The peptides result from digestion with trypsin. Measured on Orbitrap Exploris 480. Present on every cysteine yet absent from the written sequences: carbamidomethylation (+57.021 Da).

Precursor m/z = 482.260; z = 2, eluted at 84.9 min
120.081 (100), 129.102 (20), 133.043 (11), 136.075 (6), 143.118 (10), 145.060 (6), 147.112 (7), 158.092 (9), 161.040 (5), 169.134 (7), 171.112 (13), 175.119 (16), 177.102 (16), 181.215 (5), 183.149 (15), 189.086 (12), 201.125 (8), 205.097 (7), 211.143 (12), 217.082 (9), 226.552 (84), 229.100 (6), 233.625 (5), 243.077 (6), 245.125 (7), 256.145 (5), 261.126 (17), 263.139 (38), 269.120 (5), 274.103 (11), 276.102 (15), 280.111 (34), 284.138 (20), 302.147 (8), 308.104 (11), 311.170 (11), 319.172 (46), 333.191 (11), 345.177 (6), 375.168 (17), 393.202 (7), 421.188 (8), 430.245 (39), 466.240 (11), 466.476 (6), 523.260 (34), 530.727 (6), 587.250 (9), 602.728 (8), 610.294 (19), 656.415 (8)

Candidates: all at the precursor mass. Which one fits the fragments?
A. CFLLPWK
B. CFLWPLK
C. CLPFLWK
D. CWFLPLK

Option A: CFLLPWK. A count of matched b and y ions gives 6 for A, 4 for B, 2 for C and 1 for D.

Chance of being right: 0.95
Ion assignments: y1 +K 147.112, y2 +W 333.191, y3 +P 430.245, y5 +LL 656.415, b2 +CF 308.104, b3 +L 421.188, y1-H2O 129.102, a1 133.043, a2 280.111, imm F 120.081